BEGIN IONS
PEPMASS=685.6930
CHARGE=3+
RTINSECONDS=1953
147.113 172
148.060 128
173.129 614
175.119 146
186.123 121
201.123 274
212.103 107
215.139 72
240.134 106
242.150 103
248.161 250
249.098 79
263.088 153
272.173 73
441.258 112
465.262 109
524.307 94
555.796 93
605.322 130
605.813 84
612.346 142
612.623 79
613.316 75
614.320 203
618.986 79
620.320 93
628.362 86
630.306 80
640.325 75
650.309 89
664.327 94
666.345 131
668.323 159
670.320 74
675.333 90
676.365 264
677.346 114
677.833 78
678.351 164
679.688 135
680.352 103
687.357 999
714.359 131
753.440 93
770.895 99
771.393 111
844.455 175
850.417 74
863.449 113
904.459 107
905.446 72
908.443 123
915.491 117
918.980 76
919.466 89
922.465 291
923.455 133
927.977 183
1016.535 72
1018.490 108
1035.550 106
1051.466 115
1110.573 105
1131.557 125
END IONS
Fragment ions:
* 147.113 = y1 +K
* 248.161 = y2 +T
* 524.307 = y4 +YI
* 753.440 = y6 +TK
* 441.258 = y8^2 +GA
* 1110.573 = y11 +GGD
* 555.796 = y11^2
* 620.320 = y12^2 +E
* 714.359 = y14^2 +TS
* 770.895 = y15^2 +I
* 863.449 = y16^2 +K(cam)
* 927.977 = y17^2 +E
* 618.986 = y17^3
* 201.123 = b2 +TV
* 628.362 = b5 +EK(cam)I
* 904.459 = b17^2
* 1035.550 = y10-H2O
* 918.980 = y17-H2O^2
* 919.466 = y17-NH3^2
* 173.129 = a2
* 679.688 = p-H2O^3
* 771.393 = y15^2 iso1
What it could be:
1) TVEK(cam)ITSEGGDGATKYITK [fairly confident]
Elemental formula: C88H147N23O33; Monoisotopic mass: 2054.0532 Da; Explained intensity: 36%; Backbone bonds with an ion: 11 of 18; Source protein: Neurofilament medium polypeptide (NEFM, P07197); Location: 857-875; Protein's organism: Homo sapiens; Measured neutral mass: 2054.057 Da

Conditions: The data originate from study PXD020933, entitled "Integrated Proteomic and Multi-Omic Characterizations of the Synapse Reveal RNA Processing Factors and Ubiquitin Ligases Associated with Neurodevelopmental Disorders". The study covers Homo sapiens and Mus musculus. Sample details: strain: hiPSC-derived induced neurons; material: induced neurons; time: 3 weeks; extract: postsynaptic density fraction. Protease: trypsin. The instrument in this experiment was Q Exactive; ions were fragmented by HCD.